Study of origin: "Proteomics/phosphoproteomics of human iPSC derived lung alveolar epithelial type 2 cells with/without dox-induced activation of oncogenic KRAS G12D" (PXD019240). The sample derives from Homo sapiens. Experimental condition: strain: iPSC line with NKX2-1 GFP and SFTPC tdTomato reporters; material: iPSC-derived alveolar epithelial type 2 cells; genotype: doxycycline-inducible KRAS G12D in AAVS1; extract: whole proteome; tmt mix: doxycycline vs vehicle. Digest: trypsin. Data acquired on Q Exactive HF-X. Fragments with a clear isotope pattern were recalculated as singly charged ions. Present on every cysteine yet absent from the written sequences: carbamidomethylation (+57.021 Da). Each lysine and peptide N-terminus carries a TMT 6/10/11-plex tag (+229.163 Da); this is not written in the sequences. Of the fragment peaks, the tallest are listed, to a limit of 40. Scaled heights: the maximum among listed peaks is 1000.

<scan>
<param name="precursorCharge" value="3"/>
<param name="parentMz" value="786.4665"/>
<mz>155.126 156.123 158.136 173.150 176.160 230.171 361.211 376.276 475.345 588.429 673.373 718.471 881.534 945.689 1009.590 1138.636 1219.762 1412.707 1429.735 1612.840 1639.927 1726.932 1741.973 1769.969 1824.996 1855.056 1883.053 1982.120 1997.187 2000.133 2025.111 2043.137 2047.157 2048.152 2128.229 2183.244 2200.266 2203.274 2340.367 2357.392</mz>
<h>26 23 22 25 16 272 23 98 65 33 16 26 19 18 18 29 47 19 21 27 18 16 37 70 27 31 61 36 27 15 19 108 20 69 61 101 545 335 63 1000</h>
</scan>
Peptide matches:
* MKYQECNKIVK (confidence 99%)
Modifications: only the fixed ones; Theoretical neutral mass: 2356.3782 Da; Precursor error: -0.2 ppm; Bond coverage: 9 of 10; From protein: Serine/threonine-protein phosphatase 5 (PPP5C, P53041); Species: Homo sapiens; Observed mass: 2356.378 Da; Residues the ladder does not order: C6-N7
Ion assignments:
cleaved tag: 230.171
b1: 361.211
y1: 376.276
y2: 475.345
y3: 588.429
b2: 718.471
b3: 881.534
y4: 945.689
b4: 1009.590
b5: 1138.636
y6: 1219.762
b7: 1412.707
y9: 1639.927
a8: 1741.973
b8: 1769.969
a9: 1855.056
b9: 1883.053
b10: 1982.120
y10: 1997.187
precursor: 2357.392